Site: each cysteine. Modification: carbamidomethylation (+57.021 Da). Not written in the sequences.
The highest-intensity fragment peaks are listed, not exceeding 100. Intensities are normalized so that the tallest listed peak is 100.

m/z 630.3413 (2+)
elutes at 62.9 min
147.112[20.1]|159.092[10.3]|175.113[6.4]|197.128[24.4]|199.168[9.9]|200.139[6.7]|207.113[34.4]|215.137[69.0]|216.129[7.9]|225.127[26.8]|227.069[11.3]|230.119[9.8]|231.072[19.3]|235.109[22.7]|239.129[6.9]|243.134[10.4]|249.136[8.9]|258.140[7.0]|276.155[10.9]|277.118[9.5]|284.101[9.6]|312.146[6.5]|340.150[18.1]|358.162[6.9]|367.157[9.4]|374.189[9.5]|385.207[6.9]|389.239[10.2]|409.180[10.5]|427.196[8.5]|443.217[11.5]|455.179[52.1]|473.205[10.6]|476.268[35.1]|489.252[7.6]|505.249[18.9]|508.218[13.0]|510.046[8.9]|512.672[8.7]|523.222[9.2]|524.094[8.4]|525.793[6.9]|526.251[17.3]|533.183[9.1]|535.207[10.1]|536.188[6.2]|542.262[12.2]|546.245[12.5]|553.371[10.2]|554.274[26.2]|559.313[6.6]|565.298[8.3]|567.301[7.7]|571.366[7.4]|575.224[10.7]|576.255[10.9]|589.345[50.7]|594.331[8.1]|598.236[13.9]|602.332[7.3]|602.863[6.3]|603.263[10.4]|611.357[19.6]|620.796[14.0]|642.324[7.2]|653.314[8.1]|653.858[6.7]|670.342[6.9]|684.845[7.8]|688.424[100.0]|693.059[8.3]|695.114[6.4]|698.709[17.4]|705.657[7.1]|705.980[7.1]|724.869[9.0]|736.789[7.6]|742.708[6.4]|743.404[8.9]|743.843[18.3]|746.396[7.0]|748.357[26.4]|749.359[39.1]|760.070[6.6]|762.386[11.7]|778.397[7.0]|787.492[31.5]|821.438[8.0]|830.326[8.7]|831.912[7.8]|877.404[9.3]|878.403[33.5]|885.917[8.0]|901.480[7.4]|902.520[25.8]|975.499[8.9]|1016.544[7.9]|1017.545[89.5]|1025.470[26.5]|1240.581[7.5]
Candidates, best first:
1. ELDDVVLSLEK, 99%
PTMs: none
Elemental formula: C55H94N12O21
Precursor mass error: +1.9 ppm
Share of listed intensity explained: 32%
Bond coverage: 8 of 10
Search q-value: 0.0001
Source protein: Zinc knuckle domain-containing protein (TGME49_321560, S8FEM9)
Location: 292-302
Neutral mass: 1258.668 Da
Order not shown by the fragments: E1-L2, V6-L7
Annotated peaks:
147.112: y1
215.137: a2
243.134: b2
276.155: y2
340.150: b3-H2O
358.162: b3
389.239: y3
455.179: b4-H2O
476.268: y4
653.314: b6-H2O
688.424: y6
787.492: y7
902.520: y8
1017.545: y9

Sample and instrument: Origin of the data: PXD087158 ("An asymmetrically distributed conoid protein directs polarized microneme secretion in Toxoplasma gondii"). Species of origin: Toxoplasma gondii ME49. Conditions of this sample: extract: streptavidin enrichment of biotinylated proteins, in-gel tryptic digest. Proteins were digested with trypsin.